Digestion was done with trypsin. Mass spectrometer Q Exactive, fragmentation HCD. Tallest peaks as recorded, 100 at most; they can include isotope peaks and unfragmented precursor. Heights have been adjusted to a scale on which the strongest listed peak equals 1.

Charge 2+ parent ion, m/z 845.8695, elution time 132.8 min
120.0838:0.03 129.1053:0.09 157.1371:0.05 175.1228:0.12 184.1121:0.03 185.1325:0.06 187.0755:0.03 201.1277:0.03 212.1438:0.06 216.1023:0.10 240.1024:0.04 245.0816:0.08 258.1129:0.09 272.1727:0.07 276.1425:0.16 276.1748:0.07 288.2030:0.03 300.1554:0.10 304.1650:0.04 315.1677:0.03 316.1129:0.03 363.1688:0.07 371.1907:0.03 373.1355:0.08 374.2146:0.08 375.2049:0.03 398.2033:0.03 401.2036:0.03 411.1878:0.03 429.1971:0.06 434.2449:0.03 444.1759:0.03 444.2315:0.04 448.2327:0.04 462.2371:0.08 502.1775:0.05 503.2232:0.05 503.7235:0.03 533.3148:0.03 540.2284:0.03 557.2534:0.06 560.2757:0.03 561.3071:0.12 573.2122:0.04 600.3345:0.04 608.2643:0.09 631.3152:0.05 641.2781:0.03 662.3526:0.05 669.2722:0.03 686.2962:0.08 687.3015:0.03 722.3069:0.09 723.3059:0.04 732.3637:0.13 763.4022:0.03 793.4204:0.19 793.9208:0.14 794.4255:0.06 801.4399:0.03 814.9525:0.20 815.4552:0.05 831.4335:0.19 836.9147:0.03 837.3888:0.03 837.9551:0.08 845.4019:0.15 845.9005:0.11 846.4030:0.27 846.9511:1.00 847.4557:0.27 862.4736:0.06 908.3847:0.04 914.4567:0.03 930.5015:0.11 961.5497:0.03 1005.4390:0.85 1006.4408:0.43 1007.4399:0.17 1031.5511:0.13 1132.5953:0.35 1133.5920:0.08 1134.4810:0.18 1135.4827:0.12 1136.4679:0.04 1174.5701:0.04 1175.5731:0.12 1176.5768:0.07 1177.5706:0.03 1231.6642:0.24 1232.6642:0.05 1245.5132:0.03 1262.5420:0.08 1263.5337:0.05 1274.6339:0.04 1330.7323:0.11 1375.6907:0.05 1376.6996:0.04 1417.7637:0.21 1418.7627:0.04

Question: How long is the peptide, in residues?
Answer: Residues: 13.

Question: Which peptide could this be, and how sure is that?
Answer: LADEQEPWNC(cam)C(cam)IR (0.99)

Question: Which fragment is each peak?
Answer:
288.2030,y2
300.1554,b3
316.1129,internal ADE
373.1355,internal DEQ
401.2036,a4
411.1878,b4-H2O
429.1971,b4
444.1759,internal ADEQ
448.2327,y3
502.1775,internal DEQE
503.2232,y7^2
503.7235,y7^2 isotope
540.2284,b5-NH3
557.2534,b5
608.2643,y4
669.2722,b6-NH3
686.2962,b6
687.3015,b6 isotope
722.3069,y5
723.3059,y5 isotope
908.3847,y6
1005.4390,y7
1006.4408,y7 isotope
1007.4399,y7 2nd isotope
1134.4810,y8
1135.4827,y8 isotope
1245.5132,y9-NH3
1262.5420,y9

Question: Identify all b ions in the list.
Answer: b3, b4, b5 and b6.

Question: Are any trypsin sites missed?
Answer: Missed sites: 0.

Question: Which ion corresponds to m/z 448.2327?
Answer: The peak at m/z 448.2327 is assigned to y3, which represents the last 3 residues (CIR), charge 1+.

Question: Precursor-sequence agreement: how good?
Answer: Using the theoretical m/z of 845.8692, one obtains an error of +0.3 ppm.